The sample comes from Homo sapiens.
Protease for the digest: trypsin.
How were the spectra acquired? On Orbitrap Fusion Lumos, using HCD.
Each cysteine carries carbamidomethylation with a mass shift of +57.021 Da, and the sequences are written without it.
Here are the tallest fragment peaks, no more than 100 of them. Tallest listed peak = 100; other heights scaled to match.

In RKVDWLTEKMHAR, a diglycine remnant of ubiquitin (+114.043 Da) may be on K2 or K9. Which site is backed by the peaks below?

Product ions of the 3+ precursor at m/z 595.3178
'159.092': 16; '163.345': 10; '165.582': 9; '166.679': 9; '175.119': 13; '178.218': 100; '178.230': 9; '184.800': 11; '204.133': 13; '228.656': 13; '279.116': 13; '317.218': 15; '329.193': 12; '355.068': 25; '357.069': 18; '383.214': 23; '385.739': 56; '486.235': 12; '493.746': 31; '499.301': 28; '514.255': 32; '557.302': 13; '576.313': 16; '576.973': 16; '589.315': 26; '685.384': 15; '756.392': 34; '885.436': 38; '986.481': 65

There is a fit between y5 at 756.392, y6 at 885.436 and y7 at 986.481 and K9, and none between y5 at 756.392, y6 at 885.436 and y7 at 986.481 and K2. With the modification at K9, the peptide reads RKVDWLTEK(gg)MHAR.

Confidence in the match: 99%
Identified fragments: 159.092 = Imm-W, 175.119 = y1, 383.214 = y3, 493.746 = y7²⁺, 499.301 = b4, 514.255 = y4, 589.315 = precursor-H2O³⁺, 685.384 = b5, 756.392 = y5, 885.436 = y6, 986.481 = y7